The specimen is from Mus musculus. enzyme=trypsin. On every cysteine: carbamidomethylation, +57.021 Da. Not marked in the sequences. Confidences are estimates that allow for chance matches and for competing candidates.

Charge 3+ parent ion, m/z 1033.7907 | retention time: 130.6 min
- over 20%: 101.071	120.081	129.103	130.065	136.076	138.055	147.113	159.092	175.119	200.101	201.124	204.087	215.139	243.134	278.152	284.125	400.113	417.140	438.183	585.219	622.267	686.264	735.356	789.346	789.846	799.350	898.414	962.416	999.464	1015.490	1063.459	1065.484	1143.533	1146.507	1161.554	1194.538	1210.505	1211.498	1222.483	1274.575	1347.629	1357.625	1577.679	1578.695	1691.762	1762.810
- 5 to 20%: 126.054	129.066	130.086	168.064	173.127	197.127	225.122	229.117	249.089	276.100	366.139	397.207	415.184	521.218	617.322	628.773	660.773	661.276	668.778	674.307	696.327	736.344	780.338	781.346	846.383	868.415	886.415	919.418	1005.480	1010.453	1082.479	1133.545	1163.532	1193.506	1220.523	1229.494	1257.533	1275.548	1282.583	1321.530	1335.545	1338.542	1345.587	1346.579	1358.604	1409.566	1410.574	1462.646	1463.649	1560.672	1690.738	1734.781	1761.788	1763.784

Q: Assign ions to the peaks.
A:
y1 +K 147.113
y2 +M 278.152
y3 +C 438.183
y4 +M(+15.99) 585.219
y5 +T 686.264
y6 +L 799.350
y7 +Y 962.416
y8 +T 1063.459
y9 +M(+15.99) 1210.505
y10 +Q 1338.542
y11 +A 1409.566
b2 +EI 243.134
b8 886.415
b10 +FQ 1161.554
b11 +W 1347.629
b11(2+) 674.307
b12 +D 1462.646
b13 +D 1577.679
b13(2+) 789.346
b14 +L 1690.738
b15 +A 1761.788
y1-18 129.103
y1-17 130.086
y4-64 521.218
y5-64 622.267
y6-64 735.356
y6-18 781.346
y7-64 898.414
y8-64 999.464
y10-17 1321.530
y10-18(2+) 660.773
y10-17(2+) 661.276
y11-64 1345.587
y21-17(2+) 1335.545
b2-18 225.122
b8-18 868.415
b9-18 1015.490
b10-18 1143.533
b13-17 1560.672
b13-18(2+) 780.338
b17-17(2+) 1010.453
a2 215.139
int(AQ) 200.101
int(DL-28) 201.124
int(DL) 229.117
int(M(+15.99)T) 249.089
int(QM(+15.99)) 276.100
int(DDLA) 415.184
int(WDD) 417.140
immonium Q 101.071
immonium F 120.081
immonium Y 136.076
immonium W 159.092
b13(2+) M+1 789.846
y9 M+1 1211.498
y11-64 M+1 1346.579
y11 M+1 1410.574
b12 M+1 1463.649
b13 M+1 1578.695

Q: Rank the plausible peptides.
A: EILGDRDSFQWDDLAQM(+15.99)TYLTM(+15.99)CMK
How sure: secure, 99%
Lower-ranked matches: none close

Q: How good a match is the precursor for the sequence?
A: Referenced to the computed m/z of 1033.7904, the error is +0.3 ppm.

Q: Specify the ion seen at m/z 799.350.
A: The annotation at m/z 799.350 is y6, which stands for the last 6 residues (LTMCMK), charge 1+.

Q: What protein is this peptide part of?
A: Cytochrome P450 4B1 (Cyp4b1, Q64462), residues 347 to 371.